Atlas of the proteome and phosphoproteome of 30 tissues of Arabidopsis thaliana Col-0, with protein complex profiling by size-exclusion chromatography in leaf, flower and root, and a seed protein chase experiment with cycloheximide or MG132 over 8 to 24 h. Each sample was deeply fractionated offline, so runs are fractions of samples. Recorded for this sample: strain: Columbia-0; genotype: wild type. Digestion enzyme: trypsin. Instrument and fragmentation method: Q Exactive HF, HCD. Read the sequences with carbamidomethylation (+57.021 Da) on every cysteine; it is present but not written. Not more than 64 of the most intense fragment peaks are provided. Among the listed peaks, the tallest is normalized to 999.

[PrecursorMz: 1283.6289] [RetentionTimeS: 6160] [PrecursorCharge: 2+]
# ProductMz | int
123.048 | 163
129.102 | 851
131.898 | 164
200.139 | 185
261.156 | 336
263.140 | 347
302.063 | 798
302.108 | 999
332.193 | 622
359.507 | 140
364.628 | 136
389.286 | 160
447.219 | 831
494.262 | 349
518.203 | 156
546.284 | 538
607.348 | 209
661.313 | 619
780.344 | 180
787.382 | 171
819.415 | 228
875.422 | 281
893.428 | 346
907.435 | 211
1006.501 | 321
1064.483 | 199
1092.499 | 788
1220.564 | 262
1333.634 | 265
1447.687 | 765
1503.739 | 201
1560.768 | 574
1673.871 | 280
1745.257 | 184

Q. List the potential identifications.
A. VYLSSDDLLLNLQGM[Oxidation]NLDVDAKN (strong, 90%)

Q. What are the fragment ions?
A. y4 (447.219) | y10 (1092.499) | y13 (1447.687) | y3 (332.193) | y6 (661.313) | y14 (1560.768) | y5 (546.284) | b2 (263.140) | b8 (893.428) | y2 (261.156) | b9 (1006.501) | b8-18 (875.422) | y15 (1673.871) | y12 (1333.634) | y11 (1220.564) | AK internal (200.139) | b7 (780.344)